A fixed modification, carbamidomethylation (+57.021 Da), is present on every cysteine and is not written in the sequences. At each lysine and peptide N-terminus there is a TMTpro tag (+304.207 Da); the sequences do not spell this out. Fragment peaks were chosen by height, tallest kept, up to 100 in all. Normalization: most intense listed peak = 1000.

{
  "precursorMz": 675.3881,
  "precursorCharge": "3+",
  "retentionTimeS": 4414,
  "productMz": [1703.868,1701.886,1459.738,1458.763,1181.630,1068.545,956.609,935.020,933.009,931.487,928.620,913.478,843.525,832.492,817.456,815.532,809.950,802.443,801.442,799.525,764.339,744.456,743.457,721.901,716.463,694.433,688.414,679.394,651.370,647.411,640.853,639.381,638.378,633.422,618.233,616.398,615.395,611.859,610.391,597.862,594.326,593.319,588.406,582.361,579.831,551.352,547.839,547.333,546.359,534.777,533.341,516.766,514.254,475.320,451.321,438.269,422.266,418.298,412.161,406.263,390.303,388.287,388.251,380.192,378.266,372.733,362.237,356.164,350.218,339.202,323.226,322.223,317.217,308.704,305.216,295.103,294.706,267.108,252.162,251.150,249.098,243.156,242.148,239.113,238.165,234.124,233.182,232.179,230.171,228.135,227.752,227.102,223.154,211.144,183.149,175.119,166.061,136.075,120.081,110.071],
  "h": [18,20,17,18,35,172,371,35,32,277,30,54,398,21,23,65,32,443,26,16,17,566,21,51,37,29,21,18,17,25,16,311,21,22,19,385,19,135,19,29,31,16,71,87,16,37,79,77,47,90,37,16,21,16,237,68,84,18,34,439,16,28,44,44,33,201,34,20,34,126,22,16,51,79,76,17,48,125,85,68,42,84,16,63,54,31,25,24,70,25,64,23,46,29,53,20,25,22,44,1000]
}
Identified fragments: 451.321 y1, 582.361 y2, 639.381 y3, 802.443 y4, 931.487 y5, 1068.545 y6, 534.777 y6 2+, 1181.630 y7, 640.853 y8 2+, 809.950 y11 2+, 406.263 b1, 616.398 b3, 744.456 b4, 843.525 b5, 956.609 b6, 547.333 b7 2+, 611.859 b8 2+, 721.901 b10 2+, 913.478 y5-H2O, 801.442 y11-NH3 2+, 378.266 a1, 475.320 a2, 588.406 a3, 716.463 a4, 815.532 a5, 928.620 a6, 183.149 int. PI-CO, 211.144 int. PI, 223.154 int. LH-CO, 228.135 int. QV, 239.113 int. HE-CO, 242.148 int. IQ, 249.098 int. HE-H2O, 251.150 int. LH, 267.108 int. HE, 339.202 int. PIQ, 350.218 int. VLH, 380.192 int. LHE, 438.269 int. PIQV, 551.352 int. PIQVL, 688.414 int. PIQVLH, 110.071 imm(H), 136.075 imm(Y), 305.216 intact tag, 547.839 b7 2+ isotope
Match: TPIQVLHEYGMK
Estimated confidence: 0.99
PTMs: only the fixed ones
Mass error: +0.2 ppm
Matched intensity: 77%
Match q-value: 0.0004
Protein: Interferon-inducible double-stranded RNA-dependent protein kinase activator A (PRKRA, O75569)
Species: Homo sapiens
Precursor neutral mass: 2023.142 Da

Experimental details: Derived from Homo sapiens. Sample conditions: material: cells. For digestion, trypsin was used. Fragmented by HCD.